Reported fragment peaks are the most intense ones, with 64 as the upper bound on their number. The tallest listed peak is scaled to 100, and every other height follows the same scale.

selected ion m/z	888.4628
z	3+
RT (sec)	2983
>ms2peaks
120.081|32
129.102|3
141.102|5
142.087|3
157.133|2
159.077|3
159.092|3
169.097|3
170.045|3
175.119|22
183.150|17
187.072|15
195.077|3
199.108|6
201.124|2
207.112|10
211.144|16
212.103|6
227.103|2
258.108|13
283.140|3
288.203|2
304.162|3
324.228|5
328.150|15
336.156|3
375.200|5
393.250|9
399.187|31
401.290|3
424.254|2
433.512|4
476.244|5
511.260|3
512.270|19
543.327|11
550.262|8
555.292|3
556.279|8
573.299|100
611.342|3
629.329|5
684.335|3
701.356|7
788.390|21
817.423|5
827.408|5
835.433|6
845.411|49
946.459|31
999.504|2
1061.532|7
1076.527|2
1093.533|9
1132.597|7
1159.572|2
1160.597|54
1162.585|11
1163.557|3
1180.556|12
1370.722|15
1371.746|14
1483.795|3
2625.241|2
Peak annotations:
mz,ion
175.119,y1 +R
304.162,y2 +E
375.200,y3 +A
476.244,y4 +T
573.299,y5 +P
701.356,y6 +Q
788.390,y7 +S
845.411,y8 +G
946.459,y9 +T
1093.533,y10 +F
1180.556,y11 +S
142.087,b1 +[Acetyl]-V
199.108,b2 +G
328.150,b3 +E
399.187,b4 +A
512.270,b5 +L
611.342,b6 +V
835.433,b8 +SH
1061.532,b10 +PE
1160.597,b11 +V
629.329,b12++ +P
1370.722,b13 +L
555.292,y5-H2O
556.279,y5-NH3
684.335,y6-NH3
827.408,y8-H2O
817.423,b8-H2O
1132.597,a11
159.077,TG internal
183.150,PL-CO internal
187.072,GE internal
201.124,IS internal
211.144,PL internal
227.103,PE internal
258.108,GEA internal
324.228,PLI internal
336.156,SFT internal
120.081,imm(F)
Rank 1: [Acetyl]-VGEALVSHPEVPLISFTGSQPTAER, confident
Modified residues: acetylation on the N-terminus; Formula: C118H187N31O39; Calculated mass: 2662.3602 Da; Share of listed intensity explained: 82%; Cleavages seen: 22 of 24; Source protein: 2-aminomuconic semialdehyde dehydrogenase (ALDH8A1, Q9H2A2); Position in protein: 214-238; Observed mass: 2662.367 Da; Stretches of unproven order: S7-H8, P9-E10

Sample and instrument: organism=Homo sapiens. The protein sample was treated with trypsin for digestion. MS2 fragmentation method: HCD.